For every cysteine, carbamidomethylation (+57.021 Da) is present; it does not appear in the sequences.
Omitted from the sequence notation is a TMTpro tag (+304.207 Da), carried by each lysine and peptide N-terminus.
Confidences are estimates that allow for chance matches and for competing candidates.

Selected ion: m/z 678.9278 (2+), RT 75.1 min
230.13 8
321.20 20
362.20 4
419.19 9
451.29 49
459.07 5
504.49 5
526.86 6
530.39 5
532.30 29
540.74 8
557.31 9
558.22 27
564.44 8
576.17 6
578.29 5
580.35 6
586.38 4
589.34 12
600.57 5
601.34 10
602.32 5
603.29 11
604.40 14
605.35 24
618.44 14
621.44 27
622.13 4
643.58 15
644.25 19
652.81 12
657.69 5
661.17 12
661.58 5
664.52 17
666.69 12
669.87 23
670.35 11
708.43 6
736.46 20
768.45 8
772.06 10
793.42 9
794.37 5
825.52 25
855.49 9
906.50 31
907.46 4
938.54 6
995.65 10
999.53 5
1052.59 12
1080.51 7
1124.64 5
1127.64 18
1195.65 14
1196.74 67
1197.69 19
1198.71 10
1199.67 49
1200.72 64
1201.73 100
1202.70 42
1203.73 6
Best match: GGLGFGLK
Estimated confidence: 99%
Theoretical neutral mass: 1355.8422 Da
Share of listed intensity explained: 29%
Backbone bonds with an ion: 7 of 7
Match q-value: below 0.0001
From protein: 1,4-alpha-glucan branching enzyme GlgB (glgB, A0A291QGH9)
Position in protein: 609-616
Species: Streptomyces formicae
Marked peaks: y1 451.29 | b7 906.50 | b3 532.30 | y3 621.44 | y5 825.52 | precursor-H2O++ 669.87 | b5 736.46 | y3-NH3 604.40 | b4 589.34 | y7 995.65 | b6 793.42 | b2 419.19 | y4 768.45 | y2 564.44 | y6 938.54 | a5 708.43 | b6 13C 794.37 | b1 362.20 | b7 13C 907.46

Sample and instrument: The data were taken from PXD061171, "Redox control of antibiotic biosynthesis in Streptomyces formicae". Sample species: Streptomyces formicae. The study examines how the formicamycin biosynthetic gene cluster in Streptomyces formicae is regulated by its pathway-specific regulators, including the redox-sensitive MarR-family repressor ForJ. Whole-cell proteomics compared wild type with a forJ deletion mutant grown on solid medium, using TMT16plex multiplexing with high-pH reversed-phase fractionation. Cleaved with trypsin. Data were collected with CID fragmentation on Orbitrap Eclipse. Fragments were measured at unit resolution, so match them within 0.5 m/z.